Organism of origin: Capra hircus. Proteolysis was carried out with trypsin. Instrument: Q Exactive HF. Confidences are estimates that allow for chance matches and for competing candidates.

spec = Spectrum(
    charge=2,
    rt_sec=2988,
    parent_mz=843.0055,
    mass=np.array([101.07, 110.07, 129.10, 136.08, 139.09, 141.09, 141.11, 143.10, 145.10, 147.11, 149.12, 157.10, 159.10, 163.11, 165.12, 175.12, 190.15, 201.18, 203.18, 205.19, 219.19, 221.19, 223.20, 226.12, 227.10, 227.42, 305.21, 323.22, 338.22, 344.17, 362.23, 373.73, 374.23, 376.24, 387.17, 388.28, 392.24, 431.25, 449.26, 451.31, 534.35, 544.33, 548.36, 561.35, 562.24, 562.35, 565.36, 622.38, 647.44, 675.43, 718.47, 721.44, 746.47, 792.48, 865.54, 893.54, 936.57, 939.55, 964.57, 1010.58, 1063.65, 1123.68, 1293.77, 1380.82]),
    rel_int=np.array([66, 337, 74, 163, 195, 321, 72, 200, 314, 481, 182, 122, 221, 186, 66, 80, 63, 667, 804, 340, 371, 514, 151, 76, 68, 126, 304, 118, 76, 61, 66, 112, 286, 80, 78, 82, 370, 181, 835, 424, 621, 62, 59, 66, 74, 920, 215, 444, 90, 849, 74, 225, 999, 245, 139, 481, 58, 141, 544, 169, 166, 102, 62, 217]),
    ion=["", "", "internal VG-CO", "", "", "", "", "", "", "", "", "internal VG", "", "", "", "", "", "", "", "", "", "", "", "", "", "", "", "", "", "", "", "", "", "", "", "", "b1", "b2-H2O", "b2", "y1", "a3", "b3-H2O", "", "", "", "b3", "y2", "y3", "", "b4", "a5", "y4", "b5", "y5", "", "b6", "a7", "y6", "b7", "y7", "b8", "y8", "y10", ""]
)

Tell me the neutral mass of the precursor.
From (m/z − 1.00728) × 2 we get 1683.996 Da.

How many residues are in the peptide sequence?
11 amino acid residues.

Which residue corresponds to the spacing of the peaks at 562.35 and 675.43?
Gap of 113.08 observed, consistent with residue mass 113.08 for leucine or isoleucine (L/I).

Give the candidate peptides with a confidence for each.
[iTRAQ8plex]-SGILAFAVGNK[iTRAQ8plex]
P(correct): 99%
Close rivals: n/a

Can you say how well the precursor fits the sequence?
Referenced to the computed m/z of 843.0139, the error is -10.0 ppm.

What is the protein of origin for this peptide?
Collagen alpha-3(VI) chain (A0A8C2RV80), residues 574 to 584 (shared; other genes: 9).